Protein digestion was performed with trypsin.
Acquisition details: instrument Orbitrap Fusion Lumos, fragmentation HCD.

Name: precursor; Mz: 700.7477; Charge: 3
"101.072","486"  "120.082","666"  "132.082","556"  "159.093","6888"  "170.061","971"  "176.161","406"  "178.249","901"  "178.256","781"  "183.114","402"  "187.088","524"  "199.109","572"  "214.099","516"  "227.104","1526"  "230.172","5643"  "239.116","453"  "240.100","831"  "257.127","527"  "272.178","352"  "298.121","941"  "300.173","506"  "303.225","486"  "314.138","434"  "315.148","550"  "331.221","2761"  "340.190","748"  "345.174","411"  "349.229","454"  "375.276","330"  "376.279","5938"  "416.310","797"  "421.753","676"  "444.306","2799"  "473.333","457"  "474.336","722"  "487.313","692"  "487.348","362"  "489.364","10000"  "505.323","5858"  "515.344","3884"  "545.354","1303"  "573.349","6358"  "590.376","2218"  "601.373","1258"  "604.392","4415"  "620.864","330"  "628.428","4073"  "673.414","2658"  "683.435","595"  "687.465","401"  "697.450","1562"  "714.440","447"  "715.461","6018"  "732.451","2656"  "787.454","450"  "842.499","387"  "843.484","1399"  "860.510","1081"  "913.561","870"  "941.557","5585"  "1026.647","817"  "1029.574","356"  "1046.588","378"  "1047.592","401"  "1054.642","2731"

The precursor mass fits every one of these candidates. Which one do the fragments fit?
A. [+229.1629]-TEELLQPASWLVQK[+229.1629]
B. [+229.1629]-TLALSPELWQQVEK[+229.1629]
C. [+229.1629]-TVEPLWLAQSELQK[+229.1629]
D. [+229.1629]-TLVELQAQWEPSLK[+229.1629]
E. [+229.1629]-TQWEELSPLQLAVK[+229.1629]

B

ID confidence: secure, 99%
Fragment annotation: 376.279 [y1], 505.323 [y2], 604.392 [y3], 732.451 [y4], 860.510 [y5], 1046.588 [y6], 331.221 [b1], 444.306 [b2], 515.344 [b3], 628.428 [b4], 715.461 [b5], 941.557 [b7], 1054.642 [b8], 487.313 [y2-H2O], 714.440 [y4-H2O], 842.499 [y5-H2O], 843.484 [y5-NH3], 421.753 [y5-H2O^2], 1029.574 [y6-NH3], 697.450 [b5-H2O], 303.225 [a1], 416.310 [a2], 487.348 [a3], 687.465 [a5], 913.561 [a7], 1026.647 [a8], 199.109 [internal PE-CO], 227.104 [internal PE], 257.127 [internal QQ], 272.178 [internal LW-CO], 300.173 [internal LW], 314.138 [internal SPE], 315.148 [internal WQ], 340.190 [internal PEL], 101.072 [Q immonium], 159.093 [W immonium], 230.172 [cleaved tag], 1047.592 [y6 M+1]